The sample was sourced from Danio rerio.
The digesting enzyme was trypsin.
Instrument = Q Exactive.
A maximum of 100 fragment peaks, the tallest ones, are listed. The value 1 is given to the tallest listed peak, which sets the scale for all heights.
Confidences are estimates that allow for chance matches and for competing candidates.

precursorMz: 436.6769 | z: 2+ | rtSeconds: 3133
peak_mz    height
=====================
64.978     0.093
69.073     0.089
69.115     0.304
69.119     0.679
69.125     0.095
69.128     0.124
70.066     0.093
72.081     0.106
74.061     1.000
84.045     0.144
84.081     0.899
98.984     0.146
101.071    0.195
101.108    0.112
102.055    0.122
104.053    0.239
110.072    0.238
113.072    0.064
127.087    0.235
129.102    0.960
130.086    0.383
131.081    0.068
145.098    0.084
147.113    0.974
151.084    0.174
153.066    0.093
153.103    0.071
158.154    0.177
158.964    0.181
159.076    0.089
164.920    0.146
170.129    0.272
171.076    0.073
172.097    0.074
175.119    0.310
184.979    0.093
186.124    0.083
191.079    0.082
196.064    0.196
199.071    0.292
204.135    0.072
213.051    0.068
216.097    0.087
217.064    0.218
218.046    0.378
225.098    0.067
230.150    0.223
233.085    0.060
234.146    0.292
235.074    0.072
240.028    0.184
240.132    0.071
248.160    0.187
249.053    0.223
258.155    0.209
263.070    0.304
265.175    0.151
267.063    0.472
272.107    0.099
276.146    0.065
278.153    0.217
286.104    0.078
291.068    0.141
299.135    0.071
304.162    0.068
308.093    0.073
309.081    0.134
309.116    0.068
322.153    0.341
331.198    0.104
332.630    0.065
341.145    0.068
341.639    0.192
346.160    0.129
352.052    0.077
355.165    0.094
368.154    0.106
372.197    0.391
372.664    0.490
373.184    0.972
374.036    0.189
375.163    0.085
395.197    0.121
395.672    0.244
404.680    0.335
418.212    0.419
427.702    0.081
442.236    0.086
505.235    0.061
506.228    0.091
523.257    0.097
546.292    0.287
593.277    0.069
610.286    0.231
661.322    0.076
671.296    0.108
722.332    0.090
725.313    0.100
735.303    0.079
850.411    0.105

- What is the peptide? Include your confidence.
  M[+15.9949]DSQM[+15.9949]TK, almost certain

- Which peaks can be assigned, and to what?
  imm T at 74.061; y1 at 147.113; y1-18 at 129.102; imm K-17 at 84.081; y1-17 at 130.086; p-64^2+ at 404.680; b2 at 263.070; b2-64 at 199.071; y5-64 at 546.292; imm M at 104.053; y5 at 610.286; y2-18 at 230.150; imm Q at 101.071; y2 at 248.160; imm Q-17 at 84.045; y3 at 395.197; imm K at 101.108; y3-64 at 331.198; y6 at 725.313; y4 at 523.257; y4-17 at 506.228; b3-64 at 286.104; a2 at 235.074

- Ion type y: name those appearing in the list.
  y1, y2, y3, y4, y5 and y6.